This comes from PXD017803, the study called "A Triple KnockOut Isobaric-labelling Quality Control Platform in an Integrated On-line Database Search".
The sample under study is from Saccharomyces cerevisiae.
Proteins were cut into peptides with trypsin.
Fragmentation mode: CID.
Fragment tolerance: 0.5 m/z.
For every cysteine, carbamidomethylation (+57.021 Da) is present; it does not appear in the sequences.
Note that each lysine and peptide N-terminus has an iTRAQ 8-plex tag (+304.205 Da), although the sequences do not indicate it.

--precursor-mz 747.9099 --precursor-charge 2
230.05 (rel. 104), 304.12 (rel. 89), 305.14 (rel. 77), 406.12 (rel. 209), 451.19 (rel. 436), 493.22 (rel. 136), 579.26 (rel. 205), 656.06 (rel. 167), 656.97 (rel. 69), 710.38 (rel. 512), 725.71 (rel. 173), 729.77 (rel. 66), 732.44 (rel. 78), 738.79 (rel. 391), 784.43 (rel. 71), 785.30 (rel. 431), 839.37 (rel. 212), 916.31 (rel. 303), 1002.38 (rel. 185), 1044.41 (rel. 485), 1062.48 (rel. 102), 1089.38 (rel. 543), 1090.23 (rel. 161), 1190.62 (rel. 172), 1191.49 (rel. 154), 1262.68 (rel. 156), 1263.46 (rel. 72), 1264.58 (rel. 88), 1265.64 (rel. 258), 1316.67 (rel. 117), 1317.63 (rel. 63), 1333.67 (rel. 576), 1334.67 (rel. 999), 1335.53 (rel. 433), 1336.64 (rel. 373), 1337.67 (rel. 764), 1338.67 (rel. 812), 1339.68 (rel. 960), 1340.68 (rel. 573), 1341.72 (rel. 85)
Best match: TSYEMQK (confident)
Monoisotopic mass: 1493.8009 Da; Intensity explained: 37%; Bond coverage: 6 of 6; Taxon: Saccharomyces cerevisiae; Residues whose order the peaks leave open: none
What each peak is:
y1: 451.19
y2: 579.26
y3: 710.38
y4: 839.37
y5: 1002.38
y6: 1089.38
b1: 406.12
b2: 493.22
b3: 656.06
b4: 785.30
b5: 916.31
b6: 1044.41
parent-H2O²⁺: 738.79
b3 iso1: 656.97
y6 iso1: 1090.23